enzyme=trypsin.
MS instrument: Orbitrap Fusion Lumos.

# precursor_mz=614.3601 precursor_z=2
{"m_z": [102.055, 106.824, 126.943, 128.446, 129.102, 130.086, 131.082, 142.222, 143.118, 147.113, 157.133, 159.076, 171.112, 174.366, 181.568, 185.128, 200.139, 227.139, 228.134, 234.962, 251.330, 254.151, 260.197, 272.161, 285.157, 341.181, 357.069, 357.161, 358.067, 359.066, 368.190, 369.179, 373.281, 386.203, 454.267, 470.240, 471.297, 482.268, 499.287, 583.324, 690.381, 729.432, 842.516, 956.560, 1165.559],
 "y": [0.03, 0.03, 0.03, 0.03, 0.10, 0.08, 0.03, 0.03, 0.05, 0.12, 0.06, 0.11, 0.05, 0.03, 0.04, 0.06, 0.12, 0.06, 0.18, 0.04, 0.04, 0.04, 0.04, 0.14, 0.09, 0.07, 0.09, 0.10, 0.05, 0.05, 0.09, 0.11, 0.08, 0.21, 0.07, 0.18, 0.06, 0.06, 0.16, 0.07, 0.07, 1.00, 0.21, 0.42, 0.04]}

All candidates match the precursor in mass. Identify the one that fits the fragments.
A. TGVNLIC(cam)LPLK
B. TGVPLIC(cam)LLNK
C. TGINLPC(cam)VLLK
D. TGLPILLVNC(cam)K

C

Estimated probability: 99%
Labelled peaks: [(129.102, "y1-H2O+"), (130.086, "y1-NH3+"), (131.082, "a2+"), (143.118, "GI-CO internal"), (147.113, "y1+"), (159.076, "b2+"), (171.112, "GI internal"), (200.139, "IN-CO internal"), (228.134, "IN internal"), (254.151, "b3-H2O+"), (260.197, "y2+"), (272.161, "b3+"), (285.157, "GIN internal"), (357.161, "PC(cam)V internal"), (368.190, "b4-H2O+"), (369.179, "b4-NH3+"), (373.281, "y3+"), (386.203, "b4+"), (470.240, "LPC(cam)V internal"), (499.287, "b5+"), (583.324, "PC(cam)VLL internal"), (729.432, "y6+"), (842.516, "y7+"), (956.560, "y8+")]